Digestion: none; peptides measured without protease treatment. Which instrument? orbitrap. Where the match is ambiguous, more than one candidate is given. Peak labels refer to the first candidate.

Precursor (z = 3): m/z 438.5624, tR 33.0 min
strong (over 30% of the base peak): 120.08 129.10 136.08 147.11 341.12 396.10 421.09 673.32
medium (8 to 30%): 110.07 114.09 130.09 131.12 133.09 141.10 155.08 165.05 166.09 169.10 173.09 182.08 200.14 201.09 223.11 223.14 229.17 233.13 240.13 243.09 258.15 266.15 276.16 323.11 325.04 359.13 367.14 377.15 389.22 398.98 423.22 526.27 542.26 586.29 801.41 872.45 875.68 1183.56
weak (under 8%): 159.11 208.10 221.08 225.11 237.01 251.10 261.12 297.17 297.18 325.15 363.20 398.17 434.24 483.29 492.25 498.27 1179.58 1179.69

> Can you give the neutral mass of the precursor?
Applying (m/z − 1.00728) × 3 yields 1312.665 Da.

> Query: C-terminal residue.
It is lysine (K).

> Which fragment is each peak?
y1	147.11
y2	276.16
y3	423.22
y4	586.29
y5	673.32
y6	801.41
y7	872.45
y1-H2O	129.10
y1-NH3	130.09
y2-H2O	258.15
y8-H2O++	492.25
y10-NH3	1183.56
internal-SYF	398.17
internal-KSYF	526.27
immonium F	120.08
immonium Y	136.08

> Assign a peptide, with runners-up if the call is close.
{"LQAEAKSYFEK": 0.99}

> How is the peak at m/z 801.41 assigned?
The signal at m/z 801.41 is annotated y6: the last 6 residues (KSYFEK), charge 1+.

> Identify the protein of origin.
Apolipoprotein A-II (APOA2, P02652), residues 57 to 67.